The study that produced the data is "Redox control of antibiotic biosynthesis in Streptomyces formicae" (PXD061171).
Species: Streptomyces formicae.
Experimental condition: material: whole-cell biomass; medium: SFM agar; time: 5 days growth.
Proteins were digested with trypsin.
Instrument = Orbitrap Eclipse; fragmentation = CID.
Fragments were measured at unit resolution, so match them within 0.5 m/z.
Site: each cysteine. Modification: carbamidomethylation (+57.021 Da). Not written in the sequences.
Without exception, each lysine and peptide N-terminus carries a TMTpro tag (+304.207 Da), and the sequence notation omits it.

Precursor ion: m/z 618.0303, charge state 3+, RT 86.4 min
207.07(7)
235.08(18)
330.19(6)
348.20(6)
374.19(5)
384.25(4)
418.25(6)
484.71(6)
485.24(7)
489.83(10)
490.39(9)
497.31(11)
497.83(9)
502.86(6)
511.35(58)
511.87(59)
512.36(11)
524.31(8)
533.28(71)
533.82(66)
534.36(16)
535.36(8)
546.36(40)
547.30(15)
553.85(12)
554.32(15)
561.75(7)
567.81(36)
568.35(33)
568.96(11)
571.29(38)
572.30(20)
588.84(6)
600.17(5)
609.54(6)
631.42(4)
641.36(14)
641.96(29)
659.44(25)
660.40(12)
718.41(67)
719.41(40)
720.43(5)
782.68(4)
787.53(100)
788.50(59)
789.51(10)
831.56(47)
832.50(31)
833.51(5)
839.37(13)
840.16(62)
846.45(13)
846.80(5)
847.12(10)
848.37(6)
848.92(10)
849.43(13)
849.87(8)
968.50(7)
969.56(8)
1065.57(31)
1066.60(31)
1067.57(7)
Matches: {"LGALQPHLFPLADR": "99%"}
Theoretical neutral mass: 1851.0691 Da; Share of listed intensity explained: 56%; Cleavages seen: 9 of 13; Measured neutral mass: 1851.069 Da; Order taken from the database: G2-A3, P10-D13
Fragment annotation:
  418.25 b1
  485.24 y8++
  511.35 b7++
  524.31 y9-H2O++
  533.28 y9++
  546.36 b3
  547.30 b3 iso1
  554.32 y5-NH3
  567.81 b8++
  571.29 y5
  631.42 a4
  641.36 b9++ or b4-H2O
  659.44 b4
  660.40 b4 iso1
  718.41 y6
  719.41 y6 iso1
  787.53 b5
  788.50 b5 iso1
  831.56 y7
  832.50 y7 iso1
  839.37 b13++
  968.50 y8
  1065.57 y9